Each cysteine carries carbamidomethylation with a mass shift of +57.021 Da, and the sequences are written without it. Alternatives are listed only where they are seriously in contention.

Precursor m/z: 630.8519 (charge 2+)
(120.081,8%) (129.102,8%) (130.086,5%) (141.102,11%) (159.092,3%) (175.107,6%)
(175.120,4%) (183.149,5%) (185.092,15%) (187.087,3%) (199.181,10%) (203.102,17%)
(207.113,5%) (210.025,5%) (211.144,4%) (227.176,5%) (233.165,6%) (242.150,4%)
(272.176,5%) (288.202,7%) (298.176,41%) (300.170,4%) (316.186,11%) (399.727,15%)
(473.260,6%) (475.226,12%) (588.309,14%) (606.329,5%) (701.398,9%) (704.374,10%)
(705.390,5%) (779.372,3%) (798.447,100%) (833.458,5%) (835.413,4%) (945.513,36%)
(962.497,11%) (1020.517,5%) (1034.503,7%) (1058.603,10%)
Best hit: TTIFPILGGGER
Posterior probability: 99%
Modified residues: none; Matched intensity: 73%; Cleavages seen: 7 of 11; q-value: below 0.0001; Protein: Global transcriptional regulator CodY (codY, P63843); Location: 111-122; Neutral mass: 1259.689 Da; Order not shown by the fragments: G8-E11
Fragment assignments: imm F (120.08), a2 (175.11), y1 (175.12), int. PI-CO (183.15), b2-H2O (185.09), int. IL-CO (199.18), b2 (203.10), int. PI (211.14), int. IL (227.18), b3-H2O (298.18), b3 (316.19), y8++ (399.73), y9++ (473.26), y5 (475.23), y6 (588.31), y7 (701.40), y8 (798.45), y9 (945.51), y10 (1058.60)

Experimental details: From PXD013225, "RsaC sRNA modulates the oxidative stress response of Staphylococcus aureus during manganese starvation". Derived from Staphylococcus aureus. Sample details: material: cytoplasmic proteins; method: label-free nanoLC-MS/MS. Protease: trypsin.